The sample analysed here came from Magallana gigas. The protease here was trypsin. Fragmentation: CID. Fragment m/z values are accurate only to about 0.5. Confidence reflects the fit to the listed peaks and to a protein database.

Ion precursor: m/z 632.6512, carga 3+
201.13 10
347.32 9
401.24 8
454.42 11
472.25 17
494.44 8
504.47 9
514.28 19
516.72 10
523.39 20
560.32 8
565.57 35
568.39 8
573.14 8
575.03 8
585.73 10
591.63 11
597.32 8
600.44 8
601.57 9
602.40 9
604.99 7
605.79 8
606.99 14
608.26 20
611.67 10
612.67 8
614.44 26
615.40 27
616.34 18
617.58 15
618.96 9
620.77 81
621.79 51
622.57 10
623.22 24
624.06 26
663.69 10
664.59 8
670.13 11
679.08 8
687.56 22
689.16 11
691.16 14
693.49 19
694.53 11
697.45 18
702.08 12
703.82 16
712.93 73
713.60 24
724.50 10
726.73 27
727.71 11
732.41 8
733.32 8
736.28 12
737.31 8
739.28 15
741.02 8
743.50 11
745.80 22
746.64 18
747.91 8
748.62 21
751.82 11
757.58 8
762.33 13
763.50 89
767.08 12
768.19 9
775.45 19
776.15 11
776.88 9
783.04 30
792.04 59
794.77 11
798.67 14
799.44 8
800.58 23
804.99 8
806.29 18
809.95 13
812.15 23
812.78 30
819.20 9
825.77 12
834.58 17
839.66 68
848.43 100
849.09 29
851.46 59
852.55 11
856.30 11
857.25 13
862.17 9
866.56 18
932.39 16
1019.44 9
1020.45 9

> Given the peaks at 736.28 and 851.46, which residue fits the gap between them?
The residue mass of aspartate (D) is 115.03, which matches the gap of 115.18.

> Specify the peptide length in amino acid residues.
Residue count: 17.

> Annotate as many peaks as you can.
y3 +SLK 347.32, y4 +F 494.44, y5 +N 608.26, y6 +Q 736.28, y7 +D 851.46, y10^2+ +M[Oxidation]TL 606.99, y12^2+ +PD 712.93, y13^2+ +A 748.62, y14^2+ +S 792.04, y15^2+ +L 848.43, b2 +SL 201.13, b4 +LS 401.24, b5 +A 472.25, b9 932.39, b10^2+ +L 523.39, b13^2+ +DQN 702.08, b14^2+ +F 775.45, y14-18^2+ 783.04, y7 isotope 852.55

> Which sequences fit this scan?
SLLSAPDM[Oxidation]TLDQNFSLK
Probability correct: 0.99
Other candidates: none close